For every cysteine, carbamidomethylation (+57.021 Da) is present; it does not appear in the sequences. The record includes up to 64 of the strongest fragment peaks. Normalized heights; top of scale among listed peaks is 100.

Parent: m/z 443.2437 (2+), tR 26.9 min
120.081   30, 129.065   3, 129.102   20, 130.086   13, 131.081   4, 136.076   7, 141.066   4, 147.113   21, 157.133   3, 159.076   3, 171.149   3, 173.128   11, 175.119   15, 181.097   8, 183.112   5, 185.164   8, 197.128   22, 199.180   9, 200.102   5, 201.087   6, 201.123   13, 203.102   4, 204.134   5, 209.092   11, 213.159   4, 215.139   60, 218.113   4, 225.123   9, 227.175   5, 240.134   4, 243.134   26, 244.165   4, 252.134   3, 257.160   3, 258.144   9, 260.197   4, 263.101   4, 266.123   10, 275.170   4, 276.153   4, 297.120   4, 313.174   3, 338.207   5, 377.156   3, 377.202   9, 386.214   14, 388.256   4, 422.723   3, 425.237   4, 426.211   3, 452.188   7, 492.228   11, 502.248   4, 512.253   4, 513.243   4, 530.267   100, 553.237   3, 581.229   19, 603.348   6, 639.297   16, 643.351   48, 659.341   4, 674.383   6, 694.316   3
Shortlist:
  ELLSGPNR | strong
Mods: none
Formula: C37H64N12O13
Theoretical neutral mass: 884.4716 Da
Share of listed intensity explained: 52%
Backbone bonds with an ion: 4 of 7
Protein match: Phosphoglucomutase-1 (PGM1, P36871)
Residues: 210-217
Organism: Homo sapiens
Measured neutral mass: 884.473 Da
Order not shown by the fragments: E1-L2, S4-G5, P6-N7
Ions assigned:
120.081   30 "unknown", 129.065   3 "unknown", 129.102   20 "unknown", 130.086   13 "unknown", 131.081   4 "unknown", 136.076   7 "unknown", 141.066   4 "unknown", 147.113   21 "unknown", 157.133   3 "unknown", 159.076   3 "unknown", 171.149   3 "unknown", 173.128   11 "int(LS-CO)", 175.119   15 "y1", 181.097   8 "unknown", 183.112   5 "int(LS-H2O)", 185.164   8 "unknown", 197.128   22 "unknown", 199.180   9 "int(LL-CO)", 200.102   5 "unknown", 201.087   6 "unknown", 201.123   13 "int(LS)", 203.102   4 "unknown", 204.134   5 "unknown", 209.092   11 "unknown", 213.159   4 "unknown", 215.139   60 "a2", 218.113   4 "unknown", 225.123   9 "b2-H2O", 227.175   5 "int(LL)", 240.134   4 "int(LSG-H2O)", 243.134   26 "b2", 244.165   4 "unknown", 252.134   3 "unknown", 257.160   3 "unknown", 258.144   9 "int(LSG)", 260.197   4 "unknown", 263.101   4 "unknown", 266.123   10 "unknown", 275.170   4 "unknown", 276.153   4 "unknown", 297.120   4 "unknown", 313.174   3 "y6-H2O 2+", 338.207   5 "b3-H2O", 377.156   3 "unknown", 377.202   9 "unknown", 386.214   14 "y3", 388.256   4 "unknown", 422.723   3 "unknown", 425.237   4 "b4-H2O", 426.211   3 "y4-NH3", 452.188   7 "unknown", 492.228   11 "unknown", 502.248   4 "unknown", 512.253   4 "y5-H2O", 513.243   4 "y5-NH3", 530.267   100 "y5", 553.237   3 "unknown", 581.229   19 "unknown", 603.348   6 "unknown", 639.297   16 "unknown", 643.351   48 "y6", 659.341   4 "unknown", 674.383   6 "unknown", 694.316   3 "unknown"

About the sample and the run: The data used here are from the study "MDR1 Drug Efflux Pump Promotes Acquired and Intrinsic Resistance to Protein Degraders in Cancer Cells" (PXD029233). In terms of species, the sample is from Homo sapiens. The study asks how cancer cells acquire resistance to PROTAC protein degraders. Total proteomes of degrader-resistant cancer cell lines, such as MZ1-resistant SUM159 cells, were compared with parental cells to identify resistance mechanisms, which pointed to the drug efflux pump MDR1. Recorded for this sample: strain: SUM159; material: cancer cells; resistance: MZ1-resistant; extract: total proteome. The peptides result from digestion with trypsin. The experiment used HCD for fragmentation.